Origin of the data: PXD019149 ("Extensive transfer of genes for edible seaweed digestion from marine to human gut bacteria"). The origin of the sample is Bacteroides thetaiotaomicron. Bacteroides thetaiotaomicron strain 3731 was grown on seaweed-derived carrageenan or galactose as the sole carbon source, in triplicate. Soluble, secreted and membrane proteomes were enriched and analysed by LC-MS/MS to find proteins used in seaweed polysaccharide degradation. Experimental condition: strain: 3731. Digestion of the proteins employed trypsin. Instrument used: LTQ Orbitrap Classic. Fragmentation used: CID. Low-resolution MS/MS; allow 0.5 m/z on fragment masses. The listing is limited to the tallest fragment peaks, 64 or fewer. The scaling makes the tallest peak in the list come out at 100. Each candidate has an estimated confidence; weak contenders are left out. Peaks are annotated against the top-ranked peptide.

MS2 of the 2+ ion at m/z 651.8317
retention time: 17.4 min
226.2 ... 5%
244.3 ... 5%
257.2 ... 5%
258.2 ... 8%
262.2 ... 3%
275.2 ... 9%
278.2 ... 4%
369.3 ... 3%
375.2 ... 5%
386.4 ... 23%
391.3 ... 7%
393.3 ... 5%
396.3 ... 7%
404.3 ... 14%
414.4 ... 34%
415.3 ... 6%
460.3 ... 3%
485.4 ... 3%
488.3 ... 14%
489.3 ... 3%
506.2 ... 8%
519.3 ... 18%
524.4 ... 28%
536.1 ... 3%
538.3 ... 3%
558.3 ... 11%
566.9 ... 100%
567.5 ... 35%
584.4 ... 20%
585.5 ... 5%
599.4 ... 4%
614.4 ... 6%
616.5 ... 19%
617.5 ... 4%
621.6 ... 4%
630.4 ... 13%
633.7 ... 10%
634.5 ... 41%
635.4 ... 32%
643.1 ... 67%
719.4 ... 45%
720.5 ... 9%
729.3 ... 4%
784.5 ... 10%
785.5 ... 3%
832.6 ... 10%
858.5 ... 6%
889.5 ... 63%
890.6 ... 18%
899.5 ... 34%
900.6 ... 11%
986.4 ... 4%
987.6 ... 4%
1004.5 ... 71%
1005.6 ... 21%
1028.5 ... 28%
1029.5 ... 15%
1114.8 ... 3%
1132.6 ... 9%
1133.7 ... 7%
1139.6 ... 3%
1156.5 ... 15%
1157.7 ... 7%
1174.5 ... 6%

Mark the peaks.
275.2 y2+ +QK | 404.3 y3+ +E | 519.3 y4+ +D | 719.4 y6+ +AE | 832.6 y7+ +L | 889.5 y8+ +G | 1004.5 y9+ +D | 1132.6 y10+ +K | 566.9 y10++ | 616.5 y11++ +V | 414.4 b4+ | 584.4 b6+ +GL | 784.5 b8+ +AE | 899.5 b9+ +D | 1028.5 b10+ +E | 1156.5 b11+ +Q | 257.2 y2-H2O+ | 258.2 y2-NH3+ | 630.4 y5-H2O+ | 987.6 y9-NH3+ | 1114.8 y10-H2O+ | 396.3 b4-H2O+ | 1139.6 b11-NH3+ | 386.4 a4+ | 643.1 precursor-H2O++ | 415.3 b4+ isotope | 585.5 b6+ isotope | 720.5 y6+ isotope | 785.5 b8+ isotope | 890.6 y8+ isotope | 900.6 b9+ isotope | 1005.6 y9+ isotope | 1029.5 b10+ isotope | 1133.7 y10+ isotope | 1157.7 b11+ isotope

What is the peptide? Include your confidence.
AVKDGLAEDEQK [99%]

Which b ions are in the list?
b4, b6, b8, b9, b10 and b11.